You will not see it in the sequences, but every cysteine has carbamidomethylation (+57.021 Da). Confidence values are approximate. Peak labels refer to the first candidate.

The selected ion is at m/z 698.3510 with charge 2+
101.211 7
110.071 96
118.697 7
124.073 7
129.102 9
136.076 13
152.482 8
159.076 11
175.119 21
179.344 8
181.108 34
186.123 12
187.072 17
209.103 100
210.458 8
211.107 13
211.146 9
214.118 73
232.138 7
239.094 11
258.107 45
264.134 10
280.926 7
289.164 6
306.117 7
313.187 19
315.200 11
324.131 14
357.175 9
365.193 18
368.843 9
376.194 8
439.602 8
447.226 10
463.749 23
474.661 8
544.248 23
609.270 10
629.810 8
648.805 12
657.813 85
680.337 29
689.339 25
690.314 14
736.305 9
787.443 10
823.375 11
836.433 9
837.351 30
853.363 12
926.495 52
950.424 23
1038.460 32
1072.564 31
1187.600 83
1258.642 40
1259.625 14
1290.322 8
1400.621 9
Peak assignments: y1+ +R 175.119 | y7+ 787.443 | y10+ +GEV 1072.564 | y11+ +N(deam) 1187.600 | y12+ +A 1258.642 | b2+ +HA 209.103 | b3+ +N(deam) 324.131 | b6+ +GEV 609.270 | b3-H2O+ 306.117 | a2+ 181.108 | precursor-H2O++ 689.339 | H immonium 110.071
Top candidate: HAN(deam)GEVNTGINIR - 0.70
Measured neutral mass: 1394.687 Da

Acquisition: The biological source of the sample is Marchantia polymorpha. Sample details: run type: fraction series; material: thallus with rhizoids; pooled conditions: Tak-1, Tak-2, Mpfer-1, Mpmri-1; extract: strong cation exchange fractionation; fraction: SCX fraction 6. Proteins were subjected to digestion with trypsin. The fragmentation method was HCD, and the measurements were made on Q Exactive Plus.